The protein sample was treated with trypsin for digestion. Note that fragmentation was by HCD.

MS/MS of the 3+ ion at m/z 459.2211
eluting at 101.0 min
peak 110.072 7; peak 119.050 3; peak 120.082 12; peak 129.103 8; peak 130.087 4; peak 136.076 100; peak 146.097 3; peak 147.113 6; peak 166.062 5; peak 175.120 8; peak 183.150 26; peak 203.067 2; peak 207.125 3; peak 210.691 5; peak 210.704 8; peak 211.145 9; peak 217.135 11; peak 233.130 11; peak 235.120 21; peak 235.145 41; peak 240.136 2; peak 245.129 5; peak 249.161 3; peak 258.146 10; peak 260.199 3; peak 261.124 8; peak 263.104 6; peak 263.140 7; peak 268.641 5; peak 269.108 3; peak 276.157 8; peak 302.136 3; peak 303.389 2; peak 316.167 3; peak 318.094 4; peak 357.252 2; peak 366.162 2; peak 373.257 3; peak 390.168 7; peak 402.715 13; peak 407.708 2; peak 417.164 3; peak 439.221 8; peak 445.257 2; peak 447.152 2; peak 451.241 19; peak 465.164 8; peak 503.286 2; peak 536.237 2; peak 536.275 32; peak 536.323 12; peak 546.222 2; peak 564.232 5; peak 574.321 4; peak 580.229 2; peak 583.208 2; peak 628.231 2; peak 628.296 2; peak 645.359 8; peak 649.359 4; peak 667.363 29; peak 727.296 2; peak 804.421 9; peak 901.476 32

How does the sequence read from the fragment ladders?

The precursor appears at m/z 459.2211 with charge 3+; its neutral mass is 1374.641 Da.

y ladder as read from the C-terminus, with water plus a proton (19.018) as the base:
y1 147.113: +128.095 = K
y2 276.157: +129.044 = E
y3 439.221: +163.064 = Y
y4 536.275: +97.054 = P
y5 649.359: +113.084 = L/I
From the last y ion up to MH+: 726.29 = a stretch that the mass alone does not identify

The b-ion series, read from the N-terminus, with a start of 1.007 (one proton):
b2 263.104: +262.097 = possibly D + F, or M + M (order not shown)
b4 465.164: +202.060 = possibly A + M, or D + S (order not shown)
b5 564.232: +99.068 = V
b6 727.296: +163.064 = Y

Sequence with mass gaps: [262.097 Da][202.060 Da]VYLPYEK. Leu and Ile weigh the same, so both are written L.

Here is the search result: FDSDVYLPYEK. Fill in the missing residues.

FD accounts for the 262.097 gap (calc. 262.095).
SD accounts for the 202.060 gap (calc. 202.059).
Calculated mass 1374.634 Da; observed 1374.641 Da.

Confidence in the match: 0.99
Peak labels: 136.08 (Imm-Y), 536.28 (y4), 120.08 (Imm-F), 258.15 (y2-H2O), 439.22 (y3), 465.16 (b4), 129.10 (y1-H2O), 276.16 (y2), 390.17 (int PYE), 147.11 (y1), 263.10 (b2), 564.23 (b5), 268.64 (y4^2+), 649.36 (y5), 318.09 (int DSD), 130.09 (y1-NH3), 417.16 (int DSDV), 302.14 (int SDV), 536.24 (a5), 447.15 (b4-H2O), 546.22 (b5-H2O), 727.30 (b6)
Likely also present: VYPLPHMYVVR (3+, m/z 458.59): 175.12 (y1), 263.14 (b2), 373.26 (y3), 536.32 (y4), 667.36 (y5), 804.42 (y6), 901.48 (y7)